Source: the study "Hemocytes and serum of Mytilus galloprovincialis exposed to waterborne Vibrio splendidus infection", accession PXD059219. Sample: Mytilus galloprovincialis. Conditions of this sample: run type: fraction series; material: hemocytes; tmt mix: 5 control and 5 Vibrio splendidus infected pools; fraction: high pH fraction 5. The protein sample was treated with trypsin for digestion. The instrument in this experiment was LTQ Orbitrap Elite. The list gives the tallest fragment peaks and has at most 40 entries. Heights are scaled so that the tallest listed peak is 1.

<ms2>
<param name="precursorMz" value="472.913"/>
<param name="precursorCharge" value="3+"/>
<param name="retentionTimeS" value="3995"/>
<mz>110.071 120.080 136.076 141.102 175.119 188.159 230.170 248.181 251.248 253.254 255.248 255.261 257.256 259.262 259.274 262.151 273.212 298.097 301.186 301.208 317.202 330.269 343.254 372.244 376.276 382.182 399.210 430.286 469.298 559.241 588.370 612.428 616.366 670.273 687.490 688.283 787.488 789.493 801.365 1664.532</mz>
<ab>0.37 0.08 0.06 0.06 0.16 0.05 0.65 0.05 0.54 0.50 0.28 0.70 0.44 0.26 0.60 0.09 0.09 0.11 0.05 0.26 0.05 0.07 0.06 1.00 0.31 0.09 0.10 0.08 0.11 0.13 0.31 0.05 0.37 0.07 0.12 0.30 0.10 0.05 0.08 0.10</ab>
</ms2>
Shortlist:
  [+229.1629]-AAPFIEC[+57.0215]HSR, confident
Elemental formula: C59[13C]4H98N17[15N]O17S
Cleavages seen: 9 of 9
Species: Mytilus galloprovincialis
Order not fixed by the main ion series: none
Assignments:
  110.071 H immonium
  120.080 F immonium
  175.119 y1
  230.170 whole tag
  262.151 y2
  273.212 a1
  301.208 b1
  372.244 b2
  382.182 y3-NH3
  399.210 y3
  469.298 b3
  559.241 y4
  588.370 a4
  616.366 b4
  670.273 y5-H2O
  688.283 y5
  801.365 y6